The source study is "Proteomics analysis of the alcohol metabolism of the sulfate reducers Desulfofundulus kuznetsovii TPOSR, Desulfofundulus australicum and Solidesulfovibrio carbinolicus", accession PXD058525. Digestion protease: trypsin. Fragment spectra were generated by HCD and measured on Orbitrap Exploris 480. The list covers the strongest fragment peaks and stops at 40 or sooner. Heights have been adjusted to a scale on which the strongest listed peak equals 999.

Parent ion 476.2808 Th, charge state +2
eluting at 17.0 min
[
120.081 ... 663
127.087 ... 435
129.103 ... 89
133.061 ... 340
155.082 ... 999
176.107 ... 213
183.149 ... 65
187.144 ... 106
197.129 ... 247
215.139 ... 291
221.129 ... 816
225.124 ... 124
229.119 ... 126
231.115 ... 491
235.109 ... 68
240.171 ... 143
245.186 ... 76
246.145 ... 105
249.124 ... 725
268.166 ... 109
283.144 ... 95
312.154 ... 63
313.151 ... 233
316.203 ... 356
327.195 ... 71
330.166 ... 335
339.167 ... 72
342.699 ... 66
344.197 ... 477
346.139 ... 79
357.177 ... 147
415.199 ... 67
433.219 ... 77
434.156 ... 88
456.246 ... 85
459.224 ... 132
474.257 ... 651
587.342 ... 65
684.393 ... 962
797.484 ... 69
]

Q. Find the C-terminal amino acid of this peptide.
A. K, lysine.

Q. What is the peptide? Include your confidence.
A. GPIPLPTEK, near certain

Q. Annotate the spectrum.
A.
474.257,y4
587.342,y5 +L
684.393,y6 +P
342.699,y6(2+)
797.484,y7 +I
155.082,b2 +GP
268.166,b3 +I
129.103,y1-H2O
456.246,y4-H2O
229.119,y4-NH3(2+)
127.087,a2
240.171,a3

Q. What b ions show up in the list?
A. b2 and b3.

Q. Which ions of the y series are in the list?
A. y4, y5, y6 and y7.

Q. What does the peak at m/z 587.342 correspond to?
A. The signal at m/z 587.342 corresponds to y5, namely the last 5 residues (LPTEK), charge 1+.